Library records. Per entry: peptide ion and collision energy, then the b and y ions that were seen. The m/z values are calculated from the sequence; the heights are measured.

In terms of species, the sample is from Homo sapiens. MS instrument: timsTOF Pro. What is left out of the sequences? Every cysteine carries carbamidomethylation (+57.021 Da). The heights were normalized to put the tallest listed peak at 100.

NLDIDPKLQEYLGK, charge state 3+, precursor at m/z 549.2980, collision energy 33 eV
343.161	34	b3
480.282	68	y4
538.311	43	y9++
595.824	47	y10++
609.324	64	y5
652.366	100	y11++
709.880	88	y12++
737.383	35	y6
850.467	27	y7
978.562	41	y8
1075.615	15	y9
1190.642	41	y10

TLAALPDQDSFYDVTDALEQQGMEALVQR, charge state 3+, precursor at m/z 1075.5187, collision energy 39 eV
303.178	49	y2
357.213	28	b4
358.208	30	y6++
402.246	56	y3
470.297	81	b5
515.330	41	y4
567.350	58	b6
580.298	86	y10++
586.367	32	y5
701.361	29	y12++
715.410	59	y6
810.436	39	b8
846.450	21	y7
894.451	47	y16++
903.472	100	y8
925.463	52	b9
1012.495	19	b10
1031.530	65	y9
1033.497	58	y18++
1159.563	25	b11
1159.589	19	y10
1288.631	33	y11
1378.129	37	y24++
1536.722	17	b14
1688.827	5	y15

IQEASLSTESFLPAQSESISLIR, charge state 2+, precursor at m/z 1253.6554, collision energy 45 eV
442.230	70	b4
529.262	52	b5
642.346	48	b6
830.425	78	b8
904.510	65	y8
959.468	100	b9
1193.568	24	b11
1200.658	23	y11

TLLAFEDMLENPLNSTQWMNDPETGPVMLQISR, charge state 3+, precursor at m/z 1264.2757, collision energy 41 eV
262.151	44	y2
375.235	37	y3
399.260	44	b4
503.294	37	y4
546.329	26	b5
616.378	31	y5
664.356	100	y12++
675.371	16	b6
721.869	58	y13++
747.418	51	y6
778.891	32	y14++
790.398	32	b7
846.487	35	y7
921.439	24	b8
937.450	36	y16++
943.539	54	y8
1000.561	36	y9
1001.480	35	y17++
1034.523	55	b9
1095.520	45	y19++
1101.609	51	y10
1163.565	26	b10
1230.651	31	y11
1257.609	60	y22++
1277.608	42	b11
1314.631	50	y23++
1327.704	34	y12
1379.152	35	y24++
1487.745	30	b13
1558.728	19	y27++
1601.788	40	b14
1688.820	38	b15

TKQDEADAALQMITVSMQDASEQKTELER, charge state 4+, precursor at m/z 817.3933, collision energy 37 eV
586.283	90	b11++
647.336	69	y5
782.867	100	y13++
788.342	90	b7
826.383	53	y14++
875.917	58	y15++
926.441	94	y16++
930.416	61	b9
1048.504	74	y18++
1171.559	45	b11

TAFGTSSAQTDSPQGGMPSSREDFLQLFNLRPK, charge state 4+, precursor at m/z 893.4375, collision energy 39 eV
320.160	100	b3
565.262	39	b6
627.394	22	y5
638.382	78	y10++
774.462	39	y6
887.546	87	y7
974.026	50	y16++
1015.605	44	y8
1096.568	99	y19++
1154.496	67	b12
1209.123	82	y21++
1252.639	59	y22++
1275.757	43	y10
1310.153	63	y23++
1360.677	25	y24++
1493.650	9	b16